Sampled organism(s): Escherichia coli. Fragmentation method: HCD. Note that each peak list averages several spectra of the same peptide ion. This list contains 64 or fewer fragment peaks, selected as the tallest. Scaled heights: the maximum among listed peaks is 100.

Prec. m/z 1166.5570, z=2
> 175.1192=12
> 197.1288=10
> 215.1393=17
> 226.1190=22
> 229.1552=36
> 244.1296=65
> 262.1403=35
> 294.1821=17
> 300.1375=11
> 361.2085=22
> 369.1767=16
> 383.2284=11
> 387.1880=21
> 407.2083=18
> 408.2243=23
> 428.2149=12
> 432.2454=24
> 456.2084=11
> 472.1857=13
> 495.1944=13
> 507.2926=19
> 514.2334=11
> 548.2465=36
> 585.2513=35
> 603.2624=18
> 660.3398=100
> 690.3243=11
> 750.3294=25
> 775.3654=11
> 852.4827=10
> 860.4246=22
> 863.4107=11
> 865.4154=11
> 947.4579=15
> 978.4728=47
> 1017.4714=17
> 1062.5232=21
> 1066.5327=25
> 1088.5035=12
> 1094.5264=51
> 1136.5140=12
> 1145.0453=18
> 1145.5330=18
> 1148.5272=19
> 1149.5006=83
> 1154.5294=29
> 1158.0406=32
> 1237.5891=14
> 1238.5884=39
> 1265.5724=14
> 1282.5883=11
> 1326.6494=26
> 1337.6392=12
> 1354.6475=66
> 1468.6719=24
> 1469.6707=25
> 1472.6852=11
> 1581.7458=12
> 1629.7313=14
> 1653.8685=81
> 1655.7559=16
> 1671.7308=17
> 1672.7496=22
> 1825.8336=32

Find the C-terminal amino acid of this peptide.
The residue is lysine (K).

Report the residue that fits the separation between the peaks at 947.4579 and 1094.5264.
The two peaks differ by 147.0685; this matches phenylalanine (F), residue mass 147.0684.

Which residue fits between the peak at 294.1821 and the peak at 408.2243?
Observed 114.0422, residue mass 114.0429, matched to asparagine (N).

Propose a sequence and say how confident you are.
REFDAAGISFPYPQMDVNFK
Reliability: 99%

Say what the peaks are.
{"y2": 294.1821, "y3": 408.2243, "int PQMD": 472.1857, "y4": 507.2926, "b4": 548.2465, "b6": 690.3243, "b8": 860.4246, "y7-H2O": 863.4107, "b9": 947.4579, "y8": 978.4728, "a10": 1066.5327, "y19²⁺": 1088.5035, "b10": 1094.5264, "precursor-NH3²⁺": 1158.0406, "y10": 1238.5884, "a12": 1326.6494, "b12": 1354.6475, "y12": 1472.6852, "b16": 1825.8336}

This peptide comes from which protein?
Small-conductance mechanosensitive channel (mscS, P0C0S1), residues 259 to 278.

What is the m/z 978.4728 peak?
m/z 978.4728 is due to y8, that is, the last 8 residues (PQMDVNFK), charge 1+.

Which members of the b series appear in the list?
b4, b6, b8, b9, b10, b12 and b16.